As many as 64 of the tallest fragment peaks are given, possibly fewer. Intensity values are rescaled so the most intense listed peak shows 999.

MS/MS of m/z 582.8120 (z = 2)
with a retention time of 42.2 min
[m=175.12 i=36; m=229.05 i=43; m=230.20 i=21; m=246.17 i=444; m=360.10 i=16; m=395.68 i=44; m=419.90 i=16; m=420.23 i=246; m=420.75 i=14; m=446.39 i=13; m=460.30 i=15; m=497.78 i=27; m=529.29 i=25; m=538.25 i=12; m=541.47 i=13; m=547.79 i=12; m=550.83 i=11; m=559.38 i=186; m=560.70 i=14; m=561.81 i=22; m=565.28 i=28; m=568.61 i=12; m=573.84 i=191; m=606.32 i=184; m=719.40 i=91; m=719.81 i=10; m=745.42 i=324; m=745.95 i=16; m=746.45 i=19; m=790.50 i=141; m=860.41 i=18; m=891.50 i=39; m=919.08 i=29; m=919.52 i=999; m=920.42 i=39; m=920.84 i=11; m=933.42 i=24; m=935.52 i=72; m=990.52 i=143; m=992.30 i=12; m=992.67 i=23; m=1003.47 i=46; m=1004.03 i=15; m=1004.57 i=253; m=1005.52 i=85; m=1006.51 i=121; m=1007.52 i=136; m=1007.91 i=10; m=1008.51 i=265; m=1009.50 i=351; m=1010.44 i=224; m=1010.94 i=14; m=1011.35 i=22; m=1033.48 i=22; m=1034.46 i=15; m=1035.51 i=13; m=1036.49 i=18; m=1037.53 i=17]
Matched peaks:
175.12 → y1
246.17 → y2
559.38 → y5
745.42 → y7
420.23 → b1
606.32 → b3
719.40 → b4
790.50 → b5
919.52 → b6
990.52 → b7
229.05 → y2-NH3
891.50 → a6
573.84 → precursor-H2O 2+
920.42 → b6 isotope
Potential peptides:
1. [TMTpro]-DGELAEAR (prob. 0.99)
Calculated mass: 1163.6107 Da
Error: -1.1 ppm
Intensity explained: 59%
Backbone bonds with an ion: 6 of 7
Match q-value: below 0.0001
Residues the ladder does not order: G2-E3

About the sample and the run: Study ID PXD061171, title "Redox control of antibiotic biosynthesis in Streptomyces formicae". The sample under study is from Streptomyces formicae. The sample: material: whole-cell biomass; medium: SFM agar; time: 5 days growth. Digested with trypsin. The measurements used Orbitrap Eclipse as the mass spectrometer and CID for fragmentation. Expect fragment mass errors of up to 0.5 m/z.